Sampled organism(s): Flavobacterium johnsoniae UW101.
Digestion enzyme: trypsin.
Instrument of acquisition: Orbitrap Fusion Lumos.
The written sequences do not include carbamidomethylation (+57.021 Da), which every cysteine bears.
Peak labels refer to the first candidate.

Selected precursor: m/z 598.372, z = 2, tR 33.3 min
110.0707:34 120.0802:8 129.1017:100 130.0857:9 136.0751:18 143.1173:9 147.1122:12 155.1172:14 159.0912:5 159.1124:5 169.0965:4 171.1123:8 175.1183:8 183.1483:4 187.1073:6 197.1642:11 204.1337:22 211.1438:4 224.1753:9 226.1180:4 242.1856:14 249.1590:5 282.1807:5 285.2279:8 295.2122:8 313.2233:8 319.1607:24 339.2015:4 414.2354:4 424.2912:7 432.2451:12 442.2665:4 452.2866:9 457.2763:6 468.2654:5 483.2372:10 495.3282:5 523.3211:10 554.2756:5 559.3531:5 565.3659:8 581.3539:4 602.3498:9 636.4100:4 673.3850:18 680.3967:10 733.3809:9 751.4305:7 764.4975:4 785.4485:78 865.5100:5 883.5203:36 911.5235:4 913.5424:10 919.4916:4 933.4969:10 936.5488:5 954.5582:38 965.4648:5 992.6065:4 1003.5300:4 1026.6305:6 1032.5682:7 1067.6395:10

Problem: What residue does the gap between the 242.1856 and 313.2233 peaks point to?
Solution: The gap equals 71.0377 and corresponds to alanine (A), which has a residue mass of 71.0371.

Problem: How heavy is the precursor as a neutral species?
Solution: 1194.729 Da [(m/z − 1.00728) × 2].

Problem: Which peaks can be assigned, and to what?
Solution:
y_1 +K 147.1122
y_2 +G 204.1337
y_3 +N[Deamidated] 319.1607
y_4 +I 432.2451
y_6 +GI 602.3498
y_7 +A 673.3850
y_9 +PI 883.5203
y_9++ 442.2665
y_10 +A 954.5582
y_11 +I 1067.6395
b_2 +KI 242.1856
b_3 +A 313.2233
b_8 764.4975
b_10 +IN[Deamidated] 992.6065
y_1-H2O 129.1017
y_1-NH3 130.0857
y_2-NH3 187.1073
y_4-H2O 414.2354
b_2-H2O 224.1753
b_3-H2O 295.2122
a_3 285.2279
int. IAP 282.1807
int. PIAG 339.2015
int. PIAGI 452.2866
int. PIAGII 565.3659

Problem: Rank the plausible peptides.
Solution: KIAPIAGIIN[Deamidated]GK (0.99)

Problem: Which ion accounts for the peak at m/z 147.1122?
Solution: Ion: y_1. m/z: 147.1122. Corresponds to the last residue (K), charge 1+.

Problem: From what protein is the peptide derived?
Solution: AsmA family protein (Fjoh_1716, A5FJ68), residues 630 to 641.

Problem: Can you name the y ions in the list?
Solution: y1, y2, y3, y4, y6, y7, y9, y10 and y11.